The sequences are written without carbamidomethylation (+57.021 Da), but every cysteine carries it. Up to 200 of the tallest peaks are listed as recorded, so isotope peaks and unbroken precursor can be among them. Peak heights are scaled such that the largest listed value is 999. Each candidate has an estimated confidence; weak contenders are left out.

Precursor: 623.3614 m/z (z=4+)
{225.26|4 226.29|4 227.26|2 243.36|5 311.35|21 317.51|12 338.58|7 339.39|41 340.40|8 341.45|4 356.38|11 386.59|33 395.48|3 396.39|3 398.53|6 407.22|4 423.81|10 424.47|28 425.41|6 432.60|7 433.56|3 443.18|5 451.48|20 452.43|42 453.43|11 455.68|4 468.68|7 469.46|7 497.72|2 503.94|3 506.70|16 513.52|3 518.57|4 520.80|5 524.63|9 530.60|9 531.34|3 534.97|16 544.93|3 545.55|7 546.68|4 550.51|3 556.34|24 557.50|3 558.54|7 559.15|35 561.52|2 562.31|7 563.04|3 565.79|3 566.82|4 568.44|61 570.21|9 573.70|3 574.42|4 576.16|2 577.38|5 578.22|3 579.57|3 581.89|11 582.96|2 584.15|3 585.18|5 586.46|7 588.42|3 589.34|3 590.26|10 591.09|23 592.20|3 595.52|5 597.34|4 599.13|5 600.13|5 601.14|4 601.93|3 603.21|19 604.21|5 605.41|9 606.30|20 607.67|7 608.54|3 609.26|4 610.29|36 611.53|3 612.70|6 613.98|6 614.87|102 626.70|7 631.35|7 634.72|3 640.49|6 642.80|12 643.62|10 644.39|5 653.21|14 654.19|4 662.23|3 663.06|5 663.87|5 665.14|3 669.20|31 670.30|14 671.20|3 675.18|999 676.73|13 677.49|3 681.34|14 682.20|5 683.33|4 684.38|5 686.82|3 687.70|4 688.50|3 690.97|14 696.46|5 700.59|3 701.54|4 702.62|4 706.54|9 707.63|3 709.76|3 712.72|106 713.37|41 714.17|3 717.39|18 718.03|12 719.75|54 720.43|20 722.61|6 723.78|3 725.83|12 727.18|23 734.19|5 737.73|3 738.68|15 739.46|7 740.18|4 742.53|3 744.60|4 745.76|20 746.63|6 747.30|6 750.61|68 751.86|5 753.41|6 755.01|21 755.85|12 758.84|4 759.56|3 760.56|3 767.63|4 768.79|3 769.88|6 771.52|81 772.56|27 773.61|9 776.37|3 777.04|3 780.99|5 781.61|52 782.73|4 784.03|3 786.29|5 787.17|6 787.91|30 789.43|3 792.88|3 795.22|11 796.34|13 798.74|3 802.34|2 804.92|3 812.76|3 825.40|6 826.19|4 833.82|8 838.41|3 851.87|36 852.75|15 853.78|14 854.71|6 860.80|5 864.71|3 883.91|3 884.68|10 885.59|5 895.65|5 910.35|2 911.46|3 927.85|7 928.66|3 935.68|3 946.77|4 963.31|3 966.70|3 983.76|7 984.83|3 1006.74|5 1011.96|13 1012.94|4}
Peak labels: 675.18 y21+++, 712.72 y22+++, 771.52 y7, 772.56 y7 isotope
Potential peptides:
1. QNIIPASTGAAKAVGKVIPELN(deam)GKL - medium

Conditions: The material is from Homo sapiens. Conditions of this sample: strain: Expi293F; material: purified protein from PI-PLC-released cell supernatant; genotype: transient expression of HA-NTNG2; extract: HA affinity purification, in-gel chymotrypsin digest. The digest was prepared with chymotrypsin. For these measurements the instrument was LTQ Orbitrap Velos. Expect fragment mass errors of up to 0.5 m/z.